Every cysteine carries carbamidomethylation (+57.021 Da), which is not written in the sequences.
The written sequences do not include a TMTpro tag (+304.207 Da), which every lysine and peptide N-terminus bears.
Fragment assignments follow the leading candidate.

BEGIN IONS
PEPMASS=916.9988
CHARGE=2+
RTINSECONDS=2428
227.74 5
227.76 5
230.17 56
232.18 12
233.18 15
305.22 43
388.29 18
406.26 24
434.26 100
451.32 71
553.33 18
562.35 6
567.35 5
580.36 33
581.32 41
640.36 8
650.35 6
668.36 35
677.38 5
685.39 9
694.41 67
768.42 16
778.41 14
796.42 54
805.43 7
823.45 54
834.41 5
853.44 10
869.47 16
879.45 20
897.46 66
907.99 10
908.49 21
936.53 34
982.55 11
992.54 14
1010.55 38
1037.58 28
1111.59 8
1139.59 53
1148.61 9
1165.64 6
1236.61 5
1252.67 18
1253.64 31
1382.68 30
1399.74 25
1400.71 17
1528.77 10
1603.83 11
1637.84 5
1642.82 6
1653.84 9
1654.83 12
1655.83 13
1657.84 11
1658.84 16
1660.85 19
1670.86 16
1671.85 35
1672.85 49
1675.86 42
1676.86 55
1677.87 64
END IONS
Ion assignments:
mz,ion
451.32,y1
580.36,y2
694.41,y3
823.45,y4
936.53,y5
1037.58,y6
1165.64,y7
1252.67,y8
1399.74,y9
434.26,b1
581.32,b2
668.36,b3
796.42,b4
897.46,b5
1010.55,b6
1139.59,b7
1253.64,b8
1382.68,b9
562.35,y2-H2O
677.38,y3-NH3
805.43,y4-H2O
1148.61,y7-NH3
650.35,b3-H2O
778.41,b4-H2O
879.45,b5-H2O
992.54,b6-H2O
1236.61,b8-NH3
406.26,a1
553.33,a2
640.36,a3
768.42,a4
869.47,a5
982.55,a6
1111.59,a7
907.99,precursor-H2O++
908.49,precursor-NH3++
305.22,whole tag
Call: EFSQTLENEK
Chance of being right: 0.99
Molecular formula: C68[13C]14H131N15[15N]4O27 | Precursor mass error: +1.0 ppm | Matched intensity: 66% | Taxon: Homo sapiens | Precursor neutral mass: 1831.983 Da | Order taken from the database: none

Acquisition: The biological source of the sample is Homo sapiens. Sample details: material: cells. Proteins were proteolysed with trypsin. Note that fragmentation was by HCD.